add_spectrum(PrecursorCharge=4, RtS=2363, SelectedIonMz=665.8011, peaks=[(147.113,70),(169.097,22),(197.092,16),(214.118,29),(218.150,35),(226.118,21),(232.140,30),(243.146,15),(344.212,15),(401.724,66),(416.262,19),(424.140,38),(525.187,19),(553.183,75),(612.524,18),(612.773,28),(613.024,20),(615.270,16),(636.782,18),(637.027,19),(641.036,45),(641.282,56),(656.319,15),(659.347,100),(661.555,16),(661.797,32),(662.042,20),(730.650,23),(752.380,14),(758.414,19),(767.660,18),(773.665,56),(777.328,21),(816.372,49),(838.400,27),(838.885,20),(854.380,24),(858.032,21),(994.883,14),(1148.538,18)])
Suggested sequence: VNKEC[Carbamidomethyl]C[Carbamidomethyl]H[Carbamidomethyl]GDLLEC[Carbamidomethyl]ADDRAELAK (confidence 0.50); or VNK[Carbamidomethyl]EC[Carbamidomethyl]C[Carbamidomethyl]HGDLLEC[Carbamidomethyl]ADDRAELAK (confidence 0.15); or VNKE[Carbamidomethyl]C[Carbamidomethyl]C[Carbamidomethyl]HGDLLEC[Carbamidomethyl]ADDRAELAK (confidence 0.05)
Localization is not certain.
Observed mass: 2659.175 Da
Fragment assignments (top candidate): y1 = 147.113 | b2-17 = 197.092 | b2 = 214.118 | y2 = 218.150 | NK internal = 243.146 | y6^2 = 344.212 | y7^2 = 401.724 | y20^4 = 612.524 | y20^4 isotope = 612.773 | y20^4 2nd isotope = 613.024 | y21^4 = 641.036 | y21^4 isotope = 641.282 | y18^3 = 730.650 | y13^2 = 752.380 | y19^3 = 773.665 | b19^3 = 777.328 | y20^3 = 816.372 | y15^2 = 838.400 | y21^3 = 854.380 | y10 = 1148.538

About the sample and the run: Sample from Mus musculus. Sample details: genotype: wild type; material: platelet releasate; treatment: thrombin 0.5 U/ml; time: 5 min; sex: male. Peptides were generated by digestion with trypsin. These are HCD spectra acquired on Q Exactive HF.